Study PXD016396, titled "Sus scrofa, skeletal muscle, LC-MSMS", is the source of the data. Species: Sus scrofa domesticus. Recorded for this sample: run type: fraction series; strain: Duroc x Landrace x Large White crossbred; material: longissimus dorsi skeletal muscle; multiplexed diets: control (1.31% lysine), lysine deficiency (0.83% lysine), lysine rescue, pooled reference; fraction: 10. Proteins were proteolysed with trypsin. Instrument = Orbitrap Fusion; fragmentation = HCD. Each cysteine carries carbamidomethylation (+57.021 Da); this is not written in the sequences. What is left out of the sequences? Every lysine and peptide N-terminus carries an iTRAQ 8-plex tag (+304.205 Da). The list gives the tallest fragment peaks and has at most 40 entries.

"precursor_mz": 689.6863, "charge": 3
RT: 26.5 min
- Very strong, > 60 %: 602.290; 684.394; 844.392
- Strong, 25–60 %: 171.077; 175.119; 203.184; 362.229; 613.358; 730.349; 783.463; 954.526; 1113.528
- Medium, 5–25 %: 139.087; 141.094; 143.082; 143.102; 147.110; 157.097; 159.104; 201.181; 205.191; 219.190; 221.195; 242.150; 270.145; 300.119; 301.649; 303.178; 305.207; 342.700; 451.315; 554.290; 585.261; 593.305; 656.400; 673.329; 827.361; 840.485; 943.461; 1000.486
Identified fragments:
175.119  y_1 +R
303.178  y_3 +AG
602.290  y_6 +P[Oxidation]GE
301.649  y_6^2
673.329  y_7 +A
730.349  y_8 +G
844.392  y_9 +N
943.461  y_10 +V
1000.486  y_11 +G
1113.528  y_12 +P[Oxidation]
362.229  b_1 +G
613.358  b_4 +PPG
684.394  b_5 +A
783.463  b_6 +V
840.485  b_7 +G
954.526  b_8 +N
585.261  y_6-17
827.361  y_9-17
656.400  a_5
143.082  internal P[Oxidation]G-28
157.097  internal VG
171.077  internal P[Oxidation]G
270.145  internal P[Oxidation]GV
300.119  internal P[Oxidation]GE
Sequence: GPPGAVGNP[Oxidation]GVNGAP[Oxidation]GEAGR
Assignment confidence: likely, 75%
Other candidates: something unlisted [unlikely, 25%]
Neutral mass: 2066.037 Da